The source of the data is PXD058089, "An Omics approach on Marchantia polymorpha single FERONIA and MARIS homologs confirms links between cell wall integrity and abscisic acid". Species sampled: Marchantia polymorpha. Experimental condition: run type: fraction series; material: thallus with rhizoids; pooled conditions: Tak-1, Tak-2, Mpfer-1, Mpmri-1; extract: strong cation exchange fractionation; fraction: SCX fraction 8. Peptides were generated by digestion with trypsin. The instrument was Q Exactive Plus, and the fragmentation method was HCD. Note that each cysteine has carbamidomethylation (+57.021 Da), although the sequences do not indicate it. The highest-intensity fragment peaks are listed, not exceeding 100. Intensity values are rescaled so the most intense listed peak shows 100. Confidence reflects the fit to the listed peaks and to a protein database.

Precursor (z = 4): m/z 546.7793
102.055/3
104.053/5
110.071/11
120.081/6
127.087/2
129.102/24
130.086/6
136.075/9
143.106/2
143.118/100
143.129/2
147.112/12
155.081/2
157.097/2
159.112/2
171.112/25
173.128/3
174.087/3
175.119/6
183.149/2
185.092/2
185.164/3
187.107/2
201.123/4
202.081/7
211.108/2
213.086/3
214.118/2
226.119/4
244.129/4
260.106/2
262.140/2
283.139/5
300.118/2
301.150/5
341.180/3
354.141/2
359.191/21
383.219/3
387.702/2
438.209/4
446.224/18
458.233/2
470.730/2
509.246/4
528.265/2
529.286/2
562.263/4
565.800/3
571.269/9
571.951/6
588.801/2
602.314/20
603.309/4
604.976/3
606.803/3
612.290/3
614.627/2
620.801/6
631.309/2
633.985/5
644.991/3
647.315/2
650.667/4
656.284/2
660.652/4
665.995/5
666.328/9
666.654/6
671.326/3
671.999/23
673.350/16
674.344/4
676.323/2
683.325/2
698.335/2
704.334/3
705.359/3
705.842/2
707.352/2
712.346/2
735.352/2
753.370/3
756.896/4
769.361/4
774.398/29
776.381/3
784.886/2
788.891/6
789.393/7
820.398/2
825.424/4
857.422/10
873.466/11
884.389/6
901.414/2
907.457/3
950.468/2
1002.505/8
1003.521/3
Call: AVNSVHAM[+15.9949]IDKEVTAGVSPDK (prob. 99%)
Elemental formula: C92H154N26O33S
Calculated mass: 2183.0892 Da
Precursor mass error: -0.5 ppm
Intensity explained: 72%
Bond coverage: 17 of 20
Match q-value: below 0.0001
From protein: Phospholipase/carboxylesterase/thioesterase domain-containing protein (AXG93_2507s1160, A0A176W5J8)
Residues: 80-100
Observed mass: 2183.088 Da
Peak labels: 147.112 (y1); 262.140 (y2); 359.191 (y3); 446.224 (y4); 602.314 (y6); 673.350 (y7); 774.398 (y8); 387.702 (y8++); 873.466 (y9); 1002.505 (y10); 565.800 (y11++); 753.370 (y14++); 788.891 (y15++); 857.422 (y16++); 571.951 (y16+++); 604.976 (y17+++); 950.468 (y18++); 633.985 (y18+++); 671.999 (y19+++); 171.112 (b2); 705.842 (b13++); 528.265 (b15+++); 820.398 (b16++); 129.102 (y1-H2O); 130.086 (y1-NH3); 244.129 (y2-H2O); 341.180 (y3-H2O); 756.896 (y15-CH4SO++); 825.424 (y16-CH4SO++); 647.315 (b12-H2O++); 143.118 (a2); 157.097 (internal GV); 159.112 (internal SV-CO); 173.128 (internal VT-CO); 174.087 (internal NS-CO); 185.092 (internal SP); 187.107 (internal SV); 201.123 (internal VT); 202.081 (internal NS); 213.086 (internal PD); 214.118 (internal VN); 283.139 (internal VNS-H2O); 300.118 (internal SPD); 301.150 (internal VNS); 438.209 (internal NSVH); 102.055 (Imm-E); 104.053 (Imm-M); 110.071 (Imm-H); 789.393 (y15++ isotope)